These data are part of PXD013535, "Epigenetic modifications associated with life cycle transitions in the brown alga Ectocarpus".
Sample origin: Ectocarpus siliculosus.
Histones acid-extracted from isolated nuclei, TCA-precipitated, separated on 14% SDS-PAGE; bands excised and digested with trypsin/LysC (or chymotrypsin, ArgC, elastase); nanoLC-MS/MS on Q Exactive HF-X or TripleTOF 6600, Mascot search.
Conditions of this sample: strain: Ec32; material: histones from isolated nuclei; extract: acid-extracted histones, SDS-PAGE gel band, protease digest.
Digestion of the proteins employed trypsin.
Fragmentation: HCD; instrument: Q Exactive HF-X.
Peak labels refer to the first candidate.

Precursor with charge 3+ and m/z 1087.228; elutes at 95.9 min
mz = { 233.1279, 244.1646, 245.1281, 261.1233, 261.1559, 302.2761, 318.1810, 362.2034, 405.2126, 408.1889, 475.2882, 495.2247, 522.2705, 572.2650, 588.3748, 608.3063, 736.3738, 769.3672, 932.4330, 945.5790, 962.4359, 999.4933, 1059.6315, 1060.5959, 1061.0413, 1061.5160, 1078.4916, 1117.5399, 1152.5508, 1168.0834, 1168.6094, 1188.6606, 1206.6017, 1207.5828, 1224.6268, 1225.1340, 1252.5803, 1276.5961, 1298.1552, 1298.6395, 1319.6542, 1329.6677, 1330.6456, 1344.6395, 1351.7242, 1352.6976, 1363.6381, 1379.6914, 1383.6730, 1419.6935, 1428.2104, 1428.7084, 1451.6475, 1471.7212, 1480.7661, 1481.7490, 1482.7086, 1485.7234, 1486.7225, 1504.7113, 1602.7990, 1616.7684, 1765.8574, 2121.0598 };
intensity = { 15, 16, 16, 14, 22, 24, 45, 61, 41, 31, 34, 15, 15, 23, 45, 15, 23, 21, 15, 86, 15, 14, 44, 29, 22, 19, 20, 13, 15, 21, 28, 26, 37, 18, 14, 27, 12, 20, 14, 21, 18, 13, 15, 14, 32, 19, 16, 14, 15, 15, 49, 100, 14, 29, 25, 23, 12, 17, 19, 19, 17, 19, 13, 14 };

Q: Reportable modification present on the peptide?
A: No modification to report.

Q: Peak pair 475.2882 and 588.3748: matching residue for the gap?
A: A gap of 113.0866 fits leucine or isoleucine (L/I), residue mass 113.0841.

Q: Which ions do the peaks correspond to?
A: y2 (261.1559), y3 (362.2034), y4 (475.2882), y5 (588.3748), y8 (945.5790), y9 (1059.6315), y10 (1188.6606), y11 (1351.7242), y12 (1480.7661), y20^2 (1168.0834), y21^2 (1224.6268), y22^2 (1298.1552), y23^2 (1379.6914), y24^2 (1428.2104), y25^2 (1471.7212), b3 (318.1810), b4 (405.2126), y24-NH3^2 (1419.6935), PYF internal (408.1889), SPYF internal (495.2247), y21^2 isotope (1225.1340), y24^2 isotope (1428.7084)

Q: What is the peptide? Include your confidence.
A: GFISPYFITNPEKGEVEYENPFILITNK
How sure: very strong, 99%